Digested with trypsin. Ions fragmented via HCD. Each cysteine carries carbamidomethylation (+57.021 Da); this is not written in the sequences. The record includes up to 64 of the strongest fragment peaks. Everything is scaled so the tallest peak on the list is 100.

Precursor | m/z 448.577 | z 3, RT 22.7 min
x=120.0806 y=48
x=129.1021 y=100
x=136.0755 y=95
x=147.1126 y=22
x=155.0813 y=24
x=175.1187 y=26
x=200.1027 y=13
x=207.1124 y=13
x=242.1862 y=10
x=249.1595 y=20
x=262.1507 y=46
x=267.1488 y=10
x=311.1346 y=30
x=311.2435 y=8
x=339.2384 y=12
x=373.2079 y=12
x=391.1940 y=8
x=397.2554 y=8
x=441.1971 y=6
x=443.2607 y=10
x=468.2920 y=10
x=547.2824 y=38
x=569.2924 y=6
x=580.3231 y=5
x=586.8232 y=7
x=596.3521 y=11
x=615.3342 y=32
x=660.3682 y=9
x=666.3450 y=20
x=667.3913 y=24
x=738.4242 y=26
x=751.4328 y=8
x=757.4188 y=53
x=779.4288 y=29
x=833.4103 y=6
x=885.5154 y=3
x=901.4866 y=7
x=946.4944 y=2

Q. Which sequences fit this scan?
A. ESELKPLVGESR
ID confidence: 0.99
Other contenders: none in contention

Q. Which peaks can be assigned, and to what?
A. y1 = 175.1187, y2 = 262.1507, internal-LKP = 339.2384, y3 = 391.1940, b4-H2O = 441.1971, y8^2 = 443.2607, y5 = 547.2824, b5-H2O = 569.2924, y6 = 660.3682, b6-H2O = 666.3450, y7 = 757.4188, b7-H2O = 779.4288, y8 = 885.5154

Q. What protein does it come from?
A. Intermembrane lipid transfer protein VPS13C (VPS13C, Q709C8), residues 1569 to 1580.